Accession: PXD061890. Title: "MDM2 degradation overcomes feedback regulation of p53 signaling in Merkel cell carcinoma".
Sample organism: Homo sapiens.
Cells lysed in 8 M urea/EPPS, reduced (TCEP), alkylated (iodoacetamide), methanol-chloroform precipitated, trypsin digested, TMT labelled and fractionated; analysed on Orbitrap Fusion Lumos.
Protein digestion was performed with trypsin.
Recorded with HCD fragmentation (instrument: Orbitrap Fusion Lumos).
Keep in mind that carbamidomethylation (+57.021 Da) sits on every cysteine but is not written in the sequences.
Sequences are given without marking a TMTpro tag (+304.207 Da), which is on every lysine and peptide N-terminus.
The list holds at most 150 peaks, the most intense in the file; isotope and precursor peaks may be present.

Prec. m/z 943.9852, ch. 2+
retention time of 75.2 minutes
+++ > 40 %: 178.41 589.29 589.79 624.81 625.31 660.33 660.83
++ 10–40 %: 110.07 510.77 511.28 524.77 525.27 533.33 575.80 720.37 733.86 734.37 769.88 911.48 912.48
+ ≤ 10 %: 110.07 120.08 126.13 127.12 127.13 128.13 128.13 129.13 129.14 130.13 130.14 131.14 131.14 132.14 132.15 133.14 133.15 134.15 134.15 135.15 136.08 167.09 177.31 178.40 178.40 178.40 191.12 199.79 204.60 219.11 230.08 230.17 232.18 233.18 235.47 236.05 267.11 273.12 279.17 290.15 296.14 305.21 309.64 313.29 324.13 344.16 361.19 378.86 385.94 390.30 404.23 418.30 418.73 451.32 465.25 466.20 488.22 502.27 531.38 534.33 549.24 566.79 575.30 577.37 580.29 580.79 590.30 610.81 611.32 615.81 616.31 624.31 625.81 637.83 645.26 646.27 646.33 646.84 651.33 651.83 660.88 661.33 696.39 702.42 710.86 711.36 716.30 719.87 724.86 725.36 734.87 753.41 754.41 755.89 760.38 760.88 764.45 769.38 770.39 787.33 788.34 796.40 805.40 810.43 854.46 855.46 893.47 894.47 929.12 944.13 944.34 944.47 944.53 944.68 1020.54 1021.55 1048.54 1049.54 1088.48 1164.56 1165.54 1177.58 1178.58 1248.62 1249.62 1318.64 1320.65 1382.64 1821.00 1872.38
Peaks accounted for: 279.17 is y2, 418.30 is b1, 533.33 is b2, 696.39 is b3, 753.41 is b4, 854.46 is b5, 911.48 is b6, 1048.54 is b7, 524.77 is b7++, 1177.58 is b8, 589.29 is b8++, 1248.62 is b9, 624.81 is b9++, 660.33 is b10++, 733.86 is b11++, 769.38 is b12++, 893.47 is b6-H2O, 580.29 is b8-H2O++, 615.81 is b9-H2O++, 651.33 is b10-H2O++, 724.86 is b11-H2O++, 760.38 is b12-H2O++, 390.30 is a1, 1020.54 is a7, 290.15 is int. AAF, 296.14 is int. TGH, 324.13 is int. GHE, 361.19 is int. AAFA, 110.07 is H immonium, 120.08 is F immonium, 136.08 is Y immonium, 305.21 is tag ion, 126.13 is tag reporter, 127.12 is tag reporter, 127.13 is tag reporter, 128.13 is tag reporter, 128.13 is tag reporter, 129.13 is tag reporter, 129.14 is tag reporter, 130.13 is tag reporter, 130.14 is tag reporter, 131.14 is tag reporter, 131.14 is tag reporter, 132.14 is tag reporter, 132.15 is tag reporter, 133.14 is tag reporter, 133.15 is tag reporter, 134.15 is tag reporter, 134.15 is tag reporter, 135.15 is tag reporter, 525.27 is b7++ isotope, 534.33 is b2 isotope, 580.79 is b8-H2O++ isotope, 589.79 is b8++ isotope, 590.30 is b8++ 2nd isotope, 616.31 is b9-H2O++ isotope, 625.31 is b9++ isotope, 625.81 is b9++ 2nd isotope, 725.36 is b11-H2O++ isotope, 754.41 is b4 isotope, 760.88 is b12-H2O++ isotope, 855.46 is b5 isotope, 894.47 is b6-H2O isotope, 912.48 is b6 isotope, 1049.54 is b7 isotope, 1178.58 is b8 isotope, 1249.62 is b9 isotope
Rank 1: IDYGTGHEAAFAAFL (secure)
Modified residues: only the fixed ones
Chemical formula: C82[13C]7H128N18[15N]2O25
Theoretical neutral mass: 1885.9535 Da
Cleavages seen: 13 of 14
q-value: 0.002
Protein match: Serine/threonine-protein phosphatase 2A activator (PTPA, Q15257)
Protein's organism: Homo sapiens
Neutral mass: 1885.956 Da
Peptide ends: one end was not made by the enzyme